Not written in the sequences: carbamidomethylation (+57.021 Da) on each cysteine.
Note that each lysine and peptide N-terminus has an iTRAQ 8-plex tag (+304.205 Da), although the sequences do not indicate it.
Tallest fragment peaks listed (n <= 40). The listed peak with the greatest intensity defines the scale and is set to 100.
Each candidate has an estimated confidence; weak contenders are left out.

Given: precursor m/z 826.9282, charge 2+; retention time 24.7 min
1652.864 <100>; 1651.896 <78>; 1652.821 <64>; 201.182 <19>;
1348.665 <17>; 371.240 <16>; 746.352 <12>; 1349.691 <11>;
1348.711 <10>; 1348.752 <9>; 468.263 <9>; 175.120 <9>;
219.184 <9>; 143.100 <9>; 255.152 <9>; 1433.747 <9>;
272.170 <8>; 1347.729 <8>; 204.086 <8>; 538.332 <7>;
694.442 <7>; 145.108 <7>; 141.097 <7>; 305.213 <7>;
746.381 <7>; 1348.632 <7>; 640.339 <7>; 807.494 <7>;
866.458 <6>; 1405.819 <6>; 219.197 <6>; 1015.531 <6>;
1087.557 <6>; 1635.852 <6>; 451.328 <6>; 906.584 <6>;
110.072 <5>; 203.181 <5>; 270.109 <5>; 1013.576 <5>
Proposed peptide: GGFVSNFPGDVPR, probability 0.90
Modifications: only the fixed ones
Elemental formula: C68[13C]7H113N20[15N]O21
Calculated mass: 1651.8625 Da
Backbone bonds with an ion: 6 of 12
Order taken from the database: G1-F3, V4-N6, P8-D10
Matched peaks: y1 = 175.120 | y2 = 272.170 | y3 = 371.240 | y6 = 640.339 | y10 = 1087.557 | b6 = 866.458 | y4-H2O = 468.263 | a3 = 538.332 | p = 1652.864 | tag ion = 305.213

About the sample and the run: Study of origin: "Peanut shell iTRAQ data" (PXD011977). The sample was taken from Arachis hypogaea. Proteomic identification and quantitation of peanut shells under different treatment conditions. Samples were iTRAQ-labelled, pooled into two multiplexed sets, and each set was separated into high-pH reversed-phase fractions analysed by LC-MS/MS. The sample: run type: fraction series; material: shell; extract: high-pH reversed-phase peptide fraction; itraq channels: mixed treatment conditions. Protein cleavage by trypsin. Spectra were acquired on TripleTOF 5600.